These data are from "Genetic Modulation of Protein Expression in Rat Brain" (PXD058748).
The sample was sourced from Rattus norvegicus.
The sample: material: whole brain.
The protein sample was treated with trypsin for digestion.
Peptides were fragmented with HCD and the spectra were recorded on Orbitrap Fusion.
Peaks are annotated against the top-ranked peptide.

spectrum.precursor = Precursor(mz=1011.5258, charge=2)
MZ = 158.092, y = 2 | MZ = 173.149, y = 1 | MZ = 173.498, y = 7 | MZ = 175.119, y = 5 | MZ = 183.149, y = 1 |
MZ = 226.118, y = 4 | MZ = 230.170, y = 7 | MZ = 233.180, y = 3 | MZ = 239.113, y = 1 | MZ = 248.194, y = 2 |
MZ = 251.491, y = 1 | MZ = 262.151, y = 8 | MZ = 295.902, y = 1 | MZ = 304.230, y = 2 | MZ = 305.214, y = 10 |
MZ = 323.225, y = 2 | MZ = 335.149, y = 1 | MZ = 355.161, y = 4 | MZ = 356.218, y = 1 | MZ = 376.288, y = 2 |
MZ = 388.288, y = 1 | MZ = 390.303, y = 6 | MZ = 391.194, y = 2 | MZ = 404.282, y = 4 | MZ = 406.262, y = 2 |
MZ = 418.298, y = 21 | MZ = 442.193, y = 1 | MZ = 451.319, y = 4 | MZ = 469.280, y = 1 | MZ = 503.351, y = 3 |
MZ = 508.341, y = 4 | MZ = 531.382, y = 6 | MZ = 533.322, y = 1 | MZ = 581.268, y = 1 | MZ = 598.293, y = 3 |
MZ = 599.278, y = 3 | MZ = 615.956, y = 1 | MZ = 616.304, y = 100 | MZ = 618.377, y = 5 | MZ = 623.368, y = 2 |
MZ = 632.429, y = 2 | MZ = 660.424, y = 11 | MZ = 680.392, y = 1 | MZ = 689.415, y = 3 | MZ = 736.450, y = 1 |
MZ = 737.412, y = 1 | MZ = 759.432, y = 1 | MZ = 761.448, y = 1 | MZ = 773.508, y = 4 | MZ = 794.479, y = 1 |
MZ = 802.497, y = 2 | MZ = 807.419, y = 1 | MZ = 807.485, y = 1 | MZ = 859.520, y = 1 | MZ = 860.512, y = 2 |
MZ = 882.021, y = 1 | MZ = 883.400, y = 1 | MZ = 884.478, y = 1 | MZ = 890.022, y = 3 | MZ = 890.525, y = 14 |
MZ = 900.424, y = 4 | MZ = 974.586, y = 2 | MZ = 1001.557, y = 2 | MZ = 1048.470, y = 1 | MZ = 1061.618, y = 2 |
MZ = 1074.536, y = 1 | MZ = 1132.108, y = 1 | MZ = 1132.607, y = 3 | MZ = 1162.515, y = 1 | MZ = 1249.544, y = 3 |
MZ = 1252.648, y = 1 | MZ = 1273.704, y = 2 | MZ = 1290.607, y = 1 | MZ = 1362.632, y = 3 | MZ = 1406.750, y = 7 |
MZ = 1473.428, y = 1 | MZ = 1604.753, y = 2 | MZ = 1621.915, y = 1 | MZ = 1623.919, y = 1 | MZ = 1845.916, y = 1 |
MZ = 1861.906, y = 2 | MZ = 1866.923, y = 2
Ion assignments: y1 +R at 175.12; y2 +S at 262.15; y3 +E at 391.19; y5 +PQ at 616.30; y9 at 1048.47; y10 +N at 1162.52; y11 +S at 1249.54; y12 +L at 1362.63; y14 +LE at 1604.75; b1 +(tmtpro)-L at 418.30; b2 +L at 531.38; b3 +E at 660.42; b4 +L at 773.51; b6 +SN at 974.59; b7 +S at 1061.62; b10 +MVD at 1406.75; y1-NH3 at 158.09; y5-H2O at 598.29; y5-NH3 at 599.28; b9-H2O at 1273.70; a1 at 390.30; a3 at 632.43; internal-PQ at 226.12; internal-PQE at 355.16; internal-LEL at 356.22; internal-PQES at 442.19; intact tag at 305.21
Proposed sequence: (tmtpro)-LLELSNSMVDPQESR [99%]
Modified residues: a TMTpro tag on the N-terminus
Chemical formula: C79[13C]7H145N21[15N]2O30S
Theoretical neutral mass: 2021.0424 Da
Error: -2.6 ppm
Intensity explained: 64%
Backbone bonds with an ion: 11 of 14
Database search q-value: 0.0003
Protein: GPRIN family member 3 (Gprin3, A0ABK0LZG4)
Protein's organism: Rattus norvegicus
Neutral mass: 2021.037 Da
Order not fixed by the main ion series: M8-D10, P11-Q12